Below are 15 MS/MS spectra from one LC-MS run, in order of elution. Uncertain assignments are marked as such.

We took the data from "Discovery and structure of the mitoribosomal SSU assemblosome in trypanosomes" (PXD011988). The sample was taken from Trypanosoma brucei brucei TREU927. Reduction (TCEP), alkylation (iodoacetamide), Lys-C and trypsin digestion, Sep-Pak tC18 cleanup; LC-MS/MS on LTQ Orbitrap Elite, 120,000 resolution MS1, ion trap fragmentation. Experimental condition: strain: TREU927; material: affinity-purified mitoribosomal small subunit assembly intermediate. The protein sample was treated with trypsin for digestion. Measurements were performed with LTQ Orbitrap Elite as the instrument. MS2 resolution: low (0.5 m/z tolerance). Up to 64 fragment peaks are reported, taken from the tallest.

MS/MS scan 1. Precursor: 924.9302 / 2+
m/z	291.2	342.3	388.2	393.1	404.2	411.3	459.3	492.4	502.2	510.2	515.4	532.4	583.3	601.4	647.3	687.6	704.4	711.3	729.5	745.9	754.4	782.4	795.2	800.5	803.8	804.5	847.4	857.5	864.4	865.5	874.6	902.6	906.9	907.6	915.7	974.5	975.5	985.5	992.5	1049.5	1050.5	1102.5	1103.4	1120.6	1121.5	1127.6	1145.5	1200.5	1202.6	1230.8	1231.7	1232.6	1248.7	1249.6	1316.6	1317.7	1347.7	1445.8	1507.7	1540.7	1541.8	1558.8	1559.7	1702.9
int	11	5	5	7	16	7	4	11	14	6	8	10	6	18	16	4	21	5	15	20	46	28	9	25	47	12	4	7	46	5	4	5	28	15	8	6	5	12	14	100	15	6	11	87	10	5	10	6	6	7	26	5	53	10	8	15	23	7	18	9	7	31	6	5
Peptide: EIVC[Carbamidomethyl]VQAGQC[Carbamidomethyl]GN[Deamidated]QIGSK (prob. 95%) / EIVC[Carbamidomethyl]VQAGQC[Carbamidomethyl]GNQ[Deamidated]IGSK (prob. 5%)
PTMs: carbamidomethylation on C4, carbamidomethylation on C10 and deamidation on N12
Monoisotopic mass: 1847.8506 Da
Error: -2.6 ppm
Bond coverage: 13 of 16
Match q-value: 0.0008
Species: Trypanosoma brucei
Labelled peaks (top candidate): 291.2 = y3, 342.3 = b3, 404.2 = y4, 502.2 = b4, 515.4 = y5-NH3, 532.4 = y5, 583.3 = b5-H2O, 601.4 = b5, 647.3 = y6, 704.4 = y7, 711.3 = b6-H2O, 729.5 = b6, 754.4 = y14++, 782.4 = b7-H2O, 800.5 = b7, 803.8 = y15++, 847.4 = y8-NH3, 857.5 = b8, 864.4 = y8, 865.5 = y8 13C, 915.7 = precursor-H2O++, 974.5 = y9-H2O, 985.5 = b9, 992.5 = y9, 1049.5 = y10, 1050.5 = y10 13C, 1102.5 = y11-H2O, 1120.6 = y11, 1121.5 = y11 13C, 1127.6 = b10-H2O, 1145.5 = b10, 1202.6 = b11, 1231.7 = y12-NH3, 1232.6 = y12-NH3 13C, 1248.7 = y12, 1249.6 = y12 13C, 1317.7 = b12, 1347.7 = y13, 1445.8 = b13, 1507.7 = y14, 1540.7 = b14-H2O, 1558.8 = b14, 1559.7 = b14 13C

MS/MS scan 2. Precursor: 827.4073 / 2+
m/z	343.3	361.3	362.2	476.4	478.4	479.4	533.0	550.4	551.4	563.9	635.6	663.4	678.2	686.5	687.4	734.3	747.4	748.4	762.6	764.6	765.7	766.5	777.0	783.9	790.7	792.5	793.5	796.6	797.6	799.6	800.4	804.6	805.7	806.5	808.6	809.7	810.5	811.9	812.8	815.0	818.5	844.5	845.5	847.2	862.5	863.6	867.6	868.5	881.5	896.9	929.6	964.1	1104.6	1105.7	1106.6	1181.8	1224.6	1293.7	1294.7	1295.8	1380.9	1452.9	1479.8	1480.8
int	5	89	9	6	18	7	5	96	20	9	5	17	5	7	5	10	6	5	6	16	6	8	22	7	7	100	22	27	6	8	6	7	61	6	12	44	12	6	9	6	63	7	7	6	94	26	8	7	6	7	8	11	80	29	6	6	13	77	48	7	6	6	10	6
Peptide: SVLIDLEPGTMDSVR and a sodium ion in place of a proton (+21.982 Da), position not fixed by the fragments (prob. 90%)
Species: Trypanosoma brucei
Labelled peaks: 343.3 = y3-H2O, 361.3 = y3, 362.2 = y3 13C, 476.4 = y4, 550.4 = b5, 551.4 = b5 13C, 635.6 = a6, 663.4 = b6, 734.3 = y13++, 747.4 = y7-H2O, 764.6 = a7, 792.5 = b7, 793.5 = b7 13C, 818.5 = precursor-H2O++, 844.5 = y8-H2O, 845.5 = y8-NH3, 862.5 = y8, 863.6 = y8 13C, 1104.6 = y10, 1105.7 = y10 13C, 1224.6 = y11-NH3, 1293.7 = b12, 1294.7 = b12 13C, 1380.9 = b13, 1479.8 = b14, 1480.8 = b14 13C

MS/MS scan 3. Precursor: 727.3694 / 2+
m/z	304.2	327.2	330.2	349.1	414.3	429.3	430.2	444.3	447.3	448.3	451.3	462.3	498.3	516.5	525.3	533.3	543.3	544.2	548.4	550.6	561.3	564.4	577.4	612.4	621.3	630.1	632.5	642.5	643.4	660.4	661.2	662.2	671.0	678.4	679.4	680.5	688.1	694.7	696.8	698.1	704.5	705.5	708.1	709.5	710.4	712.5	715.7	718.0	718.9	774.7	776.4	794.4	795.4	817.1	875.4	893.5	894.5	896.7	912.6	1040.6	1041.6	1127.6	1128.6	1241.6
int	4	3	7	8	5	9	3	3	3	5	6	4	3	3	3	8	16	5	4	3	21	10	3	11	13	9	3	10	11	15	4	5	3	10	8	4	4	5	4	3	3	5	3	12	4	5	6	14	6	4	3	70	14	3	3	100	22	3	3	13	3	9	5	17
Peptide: IVNSFVN[Deamidated]DLFER (prob. 98%)
PTMs: deamidation on N7
Monoisotopic mass: 1452.7249 Da
Error: -0.4 ppm
Bond coverage: 10 of 11
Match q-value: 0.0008
Labelled peaks: 304.2 = y2, 327.2 = b3, 414.3 = b4, 447.3 = y7++, 451.3 = y3, 533.3 = a5, 543.3 = b5-H2O, 561.3 = b5, 564.4 = y4, 612.4 = y10-H2O++, 621.3 = y10++, 642.5 = b6-H2O, 643.4 = b6-NH3, 660.4 = b6, 661.2 = b6 13C, 671.0 = y11++, 679.4 = y5, 680.5 = y5 13C, 776.4 = y6-H2O, 794.4 = y6, 795.4 = y6 13C, 875.4 = y7-H2O, 893.5 = y7, 894.5 = y7 13C, 1040.6 = y8, 1041.6 = y8 13C, 1127.6 = y9, 1128.6 = y9 13C, 1241.6 = y10

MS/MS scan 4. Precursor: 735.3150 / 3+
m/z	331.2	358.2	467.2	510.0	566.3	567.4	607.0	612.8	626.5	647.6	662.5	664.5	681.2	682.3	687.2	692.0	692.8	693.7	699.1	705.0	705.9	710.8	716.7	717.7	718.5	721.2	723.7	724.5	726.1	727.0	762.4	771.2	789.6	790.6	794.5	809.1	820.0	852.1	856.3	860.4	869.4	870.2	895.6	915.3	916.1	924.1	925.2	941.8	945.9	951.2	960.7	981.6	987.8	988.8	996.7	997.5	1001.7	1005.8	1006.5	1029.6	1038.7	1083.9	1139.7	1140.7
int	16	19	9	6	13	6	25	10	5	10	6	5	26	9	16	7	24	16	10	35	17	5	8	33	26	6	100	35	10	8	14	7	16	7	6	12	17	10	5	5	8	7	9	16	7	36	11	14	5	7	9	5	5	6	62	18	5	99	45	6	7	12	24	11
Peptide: unidentified

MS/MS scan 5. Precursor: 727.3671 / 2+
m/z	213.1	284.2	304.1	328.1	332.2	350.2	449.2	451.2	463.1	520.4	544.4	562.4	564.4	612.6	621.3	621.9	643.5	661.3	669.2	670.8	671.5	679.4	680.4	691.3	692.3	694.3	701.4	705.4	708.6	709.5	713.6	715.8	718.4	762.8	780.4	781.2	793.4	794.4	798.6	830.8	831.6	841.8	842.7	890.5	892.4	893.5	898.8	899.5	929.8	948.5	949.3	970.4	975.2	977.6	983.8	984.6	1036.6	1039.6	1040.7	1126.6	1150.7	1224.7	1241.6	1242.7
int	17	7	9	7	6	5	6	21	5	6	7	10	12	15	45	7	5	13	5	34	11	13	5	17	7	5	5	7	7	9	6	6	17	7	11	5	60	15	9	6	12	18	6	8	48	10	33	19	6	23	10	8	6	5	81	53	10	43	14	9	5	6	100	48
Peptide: IVN[Deamidated]SFVNDLFER (prob. 99%)
PTMs: deamidation on N3
Monoisotopic mass: 1452.7249 Da
Error: -3.6 ppm
Bond coverage: 10 of 11
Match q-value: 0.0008
Labelled peaks: 213.1 = b2, 304.1 = y2, 328.1 = b3, 451.2 = y3, 520.4 = y8++, 544.4 = b5-H2O, 562.4 = b5, 564.4 = y4, 621.3 = y10++, 643.5 = b6-H2O, 661.3 = b6 or y5-H2O, 670.8 = y11++, 679.4 = y5, 680.4 = y5 13C, 718.4 = precursor-H2O++, 793.4 = y6, 794.4 = y6 13C, 890.5 = b8, 892.4 = y7, 893.5 = y7 13C, 1039.6 = y8, 1040.7 = y8 13C, 1126.6 = y9, 1150.7 = b10, 1224.7 = y10-NH3, 1241.6 = y10, 1242.7 = y10 13C

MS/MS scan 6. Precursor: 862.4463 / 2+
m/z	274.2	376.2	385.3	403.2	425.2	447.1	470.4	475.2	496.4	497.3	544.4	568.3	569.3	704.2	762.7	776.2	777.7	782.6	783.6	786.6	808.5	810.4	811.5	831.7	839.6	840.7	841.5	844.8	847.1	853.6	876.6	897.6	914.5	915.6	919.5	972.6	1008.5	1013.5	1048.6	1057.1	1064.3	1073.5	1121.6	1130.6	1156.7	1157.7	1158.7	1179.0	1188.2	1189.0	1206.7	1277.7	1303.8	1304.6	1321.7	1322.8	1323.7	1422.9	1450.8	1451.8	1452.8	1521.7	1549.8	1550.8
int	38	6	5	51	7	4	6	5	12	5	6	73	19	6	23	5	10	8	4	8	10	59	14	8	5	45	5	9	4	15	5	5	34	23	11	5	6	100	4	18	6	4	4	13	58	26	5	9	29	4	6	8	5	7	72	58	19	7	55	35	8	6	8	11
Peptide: AVFLDLEPTVVDEVR plus a sodium ion in place of a proton (+21.982 Da), site not determined (prob. 90%)
Species: Trypanosoma brucei
Labelled peaks: 274.2 = y2, 385.3 = y3-H2O, 403.2 = y3, 568.3 = b5, 569.3 = b5 13C, 777.7 = y13++, 810.4 = b7, 811.5 = b7 13C, 853.6 = precursor-H2O++, 897.6 = y8-NH3, 914.5 = y8, 915.6 = y8 13C, 1008.5 = b9, 1156.7 = y10, 1157.7 = y10 13C, 1206.7 = b11, 1303.8 = b12-H2O, 1321.7 = b12, 1322.8 = b12 13C, 1450.8 = b13, 1451.8 = b13 13C, 1521.7 = a14, 1549.8 = b14

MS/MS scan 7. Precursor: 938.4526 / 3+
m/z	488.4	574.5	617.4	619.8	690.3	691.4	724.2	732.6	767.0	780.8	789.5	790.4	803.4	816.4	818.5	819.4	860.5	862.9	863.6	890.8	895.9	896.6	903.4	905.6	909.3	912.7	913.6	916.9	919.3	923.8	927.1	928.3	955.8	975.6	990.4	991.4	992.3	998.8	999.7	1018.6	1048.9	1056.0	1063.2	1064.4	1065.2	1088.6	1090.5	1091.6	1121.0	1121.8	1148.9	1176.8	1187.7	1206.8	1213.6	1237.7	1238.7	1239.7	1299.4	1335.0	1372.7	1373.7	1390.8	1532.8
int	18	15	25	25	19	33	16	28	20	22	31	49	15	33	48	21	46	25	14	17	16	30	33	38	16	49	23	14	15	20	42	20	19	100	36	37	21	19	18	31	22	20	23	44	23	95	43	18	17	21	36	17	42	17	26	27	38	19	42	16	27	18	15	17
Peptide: AGPYGQIFRPDNFIFGQSGAGN[Deamidated]NWAK (prob. 45%) / AGPYGQIFRPDNFIFGQSGAGNN[Deamidated]WAK (prob. 40%)
Species: Trypanosoma brucei
Labelled peaks (top candidate): 574.5 = b6, 690.3 = y6, 732.6 = b13++, 790.4 = y21+++, 816.4 = b8-H2O, 818.5 = y8, 819.4 = y8 13C, 862.9 = b15++, 905.6 = y9, 912.7 = y17++, 990.4 = y18++ or b9, 998.8 = b18++, 1064.4 = y19++, 1090.5 = y11, 1091.6 = y11 13C, 1121.0 = y20++, 1148.9 = b22++, 1237.7 = y12

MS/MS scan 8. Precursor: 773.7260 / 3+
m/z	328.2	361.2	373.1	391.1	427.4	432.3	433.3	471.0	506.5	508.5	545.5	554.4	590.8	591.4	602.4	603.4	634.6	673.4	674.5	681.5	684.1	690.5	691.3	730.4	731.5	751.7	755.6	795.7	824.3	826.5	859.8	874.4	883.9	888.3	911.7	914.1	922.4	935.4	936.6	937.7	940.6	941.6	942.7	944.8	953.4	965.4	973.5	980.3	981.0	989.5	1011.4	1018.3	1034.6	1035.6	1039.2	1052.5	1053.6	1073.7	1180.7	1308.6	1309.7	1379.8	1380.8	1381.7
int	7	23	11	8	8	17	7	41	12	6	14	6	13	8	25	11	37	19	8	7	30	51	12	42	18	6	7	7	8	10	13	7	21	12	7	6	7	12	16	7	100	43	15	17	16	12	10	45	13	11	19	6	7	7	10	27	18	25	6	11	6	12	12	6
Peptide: ENFYGGN[Deamidated]GIVGAQAPLGAGLAWR (prob. 95%)
PTMs: deamidation on N7
Monoisotopic mass: 2318.1444 Da
Error: +5.1 ppm
Bond coverage: 13 of 22
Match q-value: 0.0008
Species: Trypanosoma brucei
Labelled peaks: 361.2 = y2, 373.1 = b3-H2O, 391.1 = b3, 432.3 = y3, 433.3 = y3 13C, 471.0 = y9++, 506.5 = y10++, 545.5 = y4, 554.4 = b4, 590.8 = b12++, 602.4 = y5, 603.4 = y5 13C, 634.6 = y13++, 673.4 = y6, 674.5 = y6 13C, 681.5 = b14-H2O++, 684.1 = y14++, 690.5 = b14++, 730.4 = y7, 731.5 = y7 13C, 795.7 = b16++, 824.3 = b17++, 826.5 = y17++ or y8-NH3, 859.8 = b18++, 883.9 = y19++, 888.3 = b19++, 935.4 = b9-H2O, 940.6 = y9, 941.6 = y9 13C, 944.8 = b20++, 953.4 = b9, 965.4 = y20++, 980.3 = b21++, 1034.6 = b10-H2O, 1052.5 = b10, 1053.6 = b10 13C, 1180.7 = b12, 1308.6 = b13, 1309.7 = b13 13C, 1379.8 = b14, 1380.8 = b14 13C

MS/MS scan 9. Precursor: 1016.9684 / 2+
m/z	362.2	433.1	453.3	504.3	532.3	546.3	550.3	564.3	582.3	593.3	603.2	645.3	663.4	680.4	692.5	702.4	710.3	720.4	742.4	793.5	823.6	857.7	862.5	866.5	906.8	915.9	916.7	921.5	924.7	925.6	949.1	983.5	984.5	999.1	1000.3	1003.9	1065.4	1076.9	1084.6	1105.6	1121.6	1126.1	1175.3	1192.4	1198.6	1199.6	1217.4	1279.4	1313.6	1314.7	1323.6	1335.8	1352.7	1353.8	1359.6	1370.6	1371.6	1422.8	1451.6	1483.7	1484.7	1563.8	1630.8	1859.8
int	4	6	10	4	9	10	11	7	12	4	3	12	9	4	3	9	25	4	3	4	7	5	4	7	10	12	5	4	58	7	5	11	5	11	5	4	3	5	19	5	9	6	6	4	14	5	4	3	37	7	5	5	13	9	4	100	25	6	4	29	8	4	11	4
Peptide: MAVTFIGN[Deamidated]NTC[Carbamidomethyl]IQEMFR (prob. 50%) / MAVTFIGNN[Deamidated]TC[Carbamidomethyl]IQEMFR (prob. 50%)
Species: Trypanosoma brucei
Labelled peaks (top candidate): 453.3 = y3, 532.3 = b5-H2O, 550.3 = b5, 564.3 = y4-H2O, 582.3 = y4, 645.3 = b6-H2O, 663.4 = b6, 702.4 = b7-H2O, 710.3 = y5, 720.4 = b7, 742.4 = y12++, 823.6 = y6, 866.5 = y14++, 915.9 = y15++, 921.5 = a9, 983.5 = y7, 984.5 = y7 13C, 1084.6 = y8, 1198.6 = y9, 1199.6 = y9 13C, 1313.6 = y10, 1314.7 = y10 13C, 1323.6 = b12, 1370.6 = y11, 1371.6 = y11 13C, 1451.6 = b13, 1483.7 = y12, 1484.7 = y12 13C, 1563.8 = b14-NH3, 1630.8 = y13

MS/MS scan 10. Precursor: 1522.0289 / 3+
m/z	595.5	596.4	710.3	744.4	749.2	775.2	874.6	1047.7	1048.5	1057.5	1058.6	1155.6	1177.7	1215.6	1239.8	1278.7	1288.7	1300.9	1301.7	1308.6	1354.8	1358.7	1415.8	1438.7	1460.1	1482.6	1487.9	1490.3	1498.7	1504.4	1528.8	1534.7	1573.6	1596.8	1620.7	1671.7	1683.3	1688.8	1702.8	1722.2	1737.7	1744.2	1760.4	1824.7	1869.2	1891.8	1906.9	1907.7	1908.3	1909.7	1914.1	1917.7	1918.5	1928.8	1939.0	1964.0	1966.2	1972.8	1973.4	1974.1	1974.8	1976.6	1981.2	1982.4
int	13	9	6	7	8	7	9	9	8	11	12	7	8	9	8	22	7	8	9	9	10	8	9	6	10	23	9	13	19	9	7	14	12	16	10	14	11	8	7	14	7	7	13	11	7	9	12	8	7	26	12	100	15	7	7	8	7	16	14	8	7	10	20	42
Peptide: VSDTVVEPYNTTLSVHQLVEN[Deamidated]SDESMC[Carbamidomethyl]IDNEALYDIC[Carbamidomethyl]FR (prob. 50%) / VSDTVVEPYNTTLSVHQ[Deamidated]LVENSDESMC[Carbamidomethyl]IDNEALYDIC[Carbamidomethyl]FR (prob. 15%) / VSDTVVEPYN[Deamidated]TTLSVHQLVENSDESMC[Carbamidomethyl]IDNEALYDIC[Carbamidomethyl]FR (prob. 5%) / VSDTVVEPYNTTLSVHQLVENSDESMC[Carbamidomethyl]IDNEALYDIC[Carbamidomethyl]FR isolated at M+1 (prob. 5%)
Species: Trypanosoma brucei
Labelled peaks (top candidate): 595.5 = y4, 710.3 = y5, 1057.5 = y8, 1278.7 = a12, 1288.7 = b12-H2O, 1300.9 = y10, 1415.8 = y11, 1438.7 = b26++, 1460.1 = y37+++, 1528.8 = y12, 1573.6 = y26++, 1688.8 = y13, 1869.2 = y31++, 1906.9 = y15, 1907.7 = y15 13C, 1917.7 = y32++, 1966.2 = b18-H2O, 1973.4 = y33-H2O++, 1976.6 = b35-H2O++, 1982.4 = y33++

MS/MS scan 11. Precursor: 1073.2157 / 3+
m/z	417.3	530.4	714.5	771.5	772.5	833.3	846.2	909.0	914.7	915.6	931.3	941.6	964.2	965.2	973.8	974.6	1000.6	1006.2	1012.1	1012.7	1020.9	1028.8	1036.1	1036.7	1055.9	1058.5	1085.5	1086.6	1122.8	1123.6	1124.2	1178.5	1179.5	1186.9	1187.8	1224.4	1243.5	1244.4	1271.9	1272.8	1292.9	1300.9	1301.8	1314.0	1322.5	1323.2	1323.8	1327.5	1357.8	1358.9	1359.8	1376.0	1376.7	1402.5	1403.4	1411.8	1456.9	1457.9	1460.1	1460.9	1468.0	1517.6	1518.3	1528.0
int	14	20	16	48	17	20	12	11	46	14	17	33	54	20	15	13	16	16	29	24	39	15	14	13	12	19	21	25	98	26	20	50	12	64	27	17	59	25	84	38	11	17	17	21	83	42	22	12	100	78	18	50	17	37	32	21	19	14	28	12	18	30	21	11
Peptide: LADN[Deamidated]C[Carbamidomethyl]TGLQGFLVYHAVGGGTGSGLGALLLER (prob. 70%) / LADNC[Carbamidomethyl]TGLQ[Deamidated]GFLVYHAVGGGTGSGLGALLLER (prob. 15%)
Species: Trypanosoma brucei
Labelled peaks (top candidate): 417.3 = y3, 530.4 = y4, 714.5 = y6, 771.5 = y7, 772.5 = y7 13C, 833.3 = y18++, 914.7 = y19++, 931.3 = b17++, 941.6 = y9, 964.2 = y20++, 973.8 = y29+++, 1020.9 = y21++, 1086.6 = b22-H2O++, 1122.8 = y23++, 1178.5 = b11, 1179.5 = b11 13C, 1186.9 = y24++, 1224.4 = b25++, 1243.5 = y25++ or y13, 1271.9 = y26++, 1322.5 = y27++, 1357.8 = y15, 1358.9 = y15 13C, 1402.5 = y28++, 1456.9 = y16, 1460.1 = y29++, 1517.6 = y30++, 1528.0 = y17

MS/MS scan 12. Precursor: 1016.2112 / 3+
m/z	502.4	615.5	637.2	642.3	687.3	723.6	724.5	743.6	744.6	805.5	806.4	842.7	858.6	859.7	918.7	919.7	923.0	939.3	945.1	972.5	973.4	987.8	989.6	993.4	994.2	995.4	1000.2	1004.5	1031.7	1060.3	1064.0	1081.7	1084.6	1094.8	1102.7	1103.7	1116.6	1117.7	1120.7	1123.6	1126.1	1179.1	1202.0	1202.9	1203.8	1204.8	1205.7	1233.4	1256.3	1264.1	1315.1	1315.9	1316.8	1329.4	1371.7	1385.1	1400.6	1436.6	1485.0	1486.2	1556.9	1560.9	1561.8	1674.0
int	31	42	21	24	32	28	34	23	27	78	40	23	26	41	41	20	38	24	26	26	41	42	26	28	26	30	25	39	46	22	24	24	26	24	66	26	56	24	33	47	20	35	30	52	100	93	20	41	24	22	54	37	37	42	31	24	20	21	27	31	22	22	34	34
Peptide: YRELQDIIAVLGIDELSEEDKLIVDR isolated at M+2 (prob. 99%)
PTMs: none
Monoisotopic mass: 3043.6077 Da
Bond coverage: 15 of 25
Species: Trypanosoma brucei
Labelled peaks: 502.4 = y4, 615.5 = y5, 723.6 = y12++, 743.6 = y6, 805.5 = b6, 806.4 = b6 13C, 858.6 = y7, 918.7 = b7, 919.7 = b7 13C, 987.8 = y8, 1031.7 = b8, 1064.0 = y19++, 1084.6 = b9-H2O, 1102.7 = b9, 1103.7 = b9 13C, 1116.6 = y9, 1117.7 = y9 13C, 1120.7 = y20++, 1203.8 = y10, 1204.8 = y10 13C, 1316.8 = y11, 1485.0 = b13, 1560.9 = y13, 1674.0 = y14

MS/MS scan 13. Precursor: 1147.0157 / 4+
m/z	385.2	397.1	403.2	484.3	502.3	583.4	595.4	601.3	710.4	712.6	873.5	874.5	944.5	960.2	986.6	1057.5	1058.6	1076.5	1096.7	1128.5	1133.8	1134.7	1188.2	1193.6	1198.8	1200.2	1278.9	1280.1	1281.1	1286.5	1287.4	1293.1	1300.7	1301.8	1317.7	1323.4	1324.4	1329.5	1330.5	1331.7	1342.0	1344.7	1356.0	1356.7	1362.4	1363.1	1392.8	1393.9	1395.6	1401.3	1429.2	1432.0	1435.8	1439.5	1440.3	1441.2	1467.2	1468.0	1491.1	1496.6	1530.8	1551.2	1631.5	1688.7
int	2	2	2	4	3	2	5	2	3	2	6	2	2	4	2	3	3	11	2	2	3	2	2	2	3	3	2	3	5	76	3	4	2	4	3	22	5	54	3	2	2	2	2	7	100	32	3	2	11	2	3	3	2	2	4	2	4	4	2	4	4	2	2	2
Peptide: VSDTVVEPYNTTLSVHQLVENSDESMC[Carbamidomethyl]IDNEALYDIC[Carbamidomethyl]FR with a sodium ion in place of a proton (+21.982 Da) (unlocalised) (prob. 40%)
Labelled peaks: 385.2 = b4-H2O, 403.2 = b4, 484.3 = b5-H2O, 502.3 = b5, 583.4 = b6-H2O, 595.4 = y4, 601.3 = b6, 710.4 = y5, 873.5 = y6, 874.5 = y6 13C, 986.6 = y7, 1057.5 = y8, 1076.5 = a10, 1300.7 = y10, 1301.8 = y21++, 1329.5 = b24++, 1362.4 = y34+++

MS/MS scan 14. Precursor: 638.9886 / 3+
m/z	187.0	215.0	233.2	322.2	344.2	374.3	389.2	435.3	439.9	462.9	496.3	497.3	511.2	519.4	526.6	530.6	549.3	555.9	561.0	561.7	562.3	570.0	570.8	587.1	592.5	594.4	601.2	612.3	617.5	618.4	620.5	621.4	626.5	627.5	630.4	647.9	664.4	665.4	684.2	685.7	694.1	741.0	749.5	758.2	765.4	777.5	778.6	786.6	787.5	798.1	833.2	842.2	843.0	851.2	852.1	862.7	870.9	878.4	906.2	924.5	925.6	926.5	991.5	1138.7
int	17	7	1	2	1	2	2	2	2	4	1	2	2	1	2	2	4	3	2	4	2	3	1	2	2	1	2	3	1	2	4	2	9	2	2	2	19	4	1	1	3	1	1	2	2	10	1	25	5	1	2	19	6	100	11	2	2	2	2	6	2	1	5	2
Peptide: DVEGQDVLLFIDNIFR + a sodium ion in place of a proton (+21.982 Da) (site open) (prob. 90%)
Species: Trypanosoma brucei
Labelled peaks: 187.0 = a2, 215.0 = b2, 322.2 = y2, 462.9 = y7++, 549.3 = y4, 570.0 = b10++, 626.5 = b11++, 664.4 = y5, 665.4 = y5 13C, 694.1 = y11++, 758.2 = y12++, 777.5 = y6, 778.6 = y6 13C, 786.6 = y13++, 842.2 = y14-H2O++, 851.2 = y14++, 878.4 = b8, 924.5 = y7, 925.6 = y7 13C, 991.5 = b9

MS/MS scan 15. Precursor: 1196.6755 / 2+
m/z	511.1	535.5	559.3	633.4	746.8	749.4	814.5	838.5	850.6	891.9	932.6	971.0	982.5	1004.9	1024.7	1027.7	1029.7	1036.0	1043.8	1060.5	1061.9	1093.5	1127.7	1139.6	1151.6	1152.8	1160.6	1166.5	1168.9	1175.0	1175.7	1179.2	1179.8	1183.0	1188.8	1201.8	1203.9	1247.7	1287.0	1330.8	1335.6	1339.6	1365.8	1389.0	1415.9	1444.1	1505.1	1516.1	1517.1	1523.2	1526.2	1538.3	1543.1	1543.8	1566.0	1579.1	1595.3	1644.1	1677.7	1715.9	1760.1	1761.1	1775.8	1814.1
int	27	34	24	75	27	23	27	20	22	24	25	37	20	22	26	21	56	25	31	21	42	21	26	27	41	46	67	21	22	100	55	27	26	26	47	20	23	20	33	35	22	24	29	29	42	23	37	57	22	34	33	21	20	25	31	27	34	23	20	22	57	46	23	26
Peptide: unknown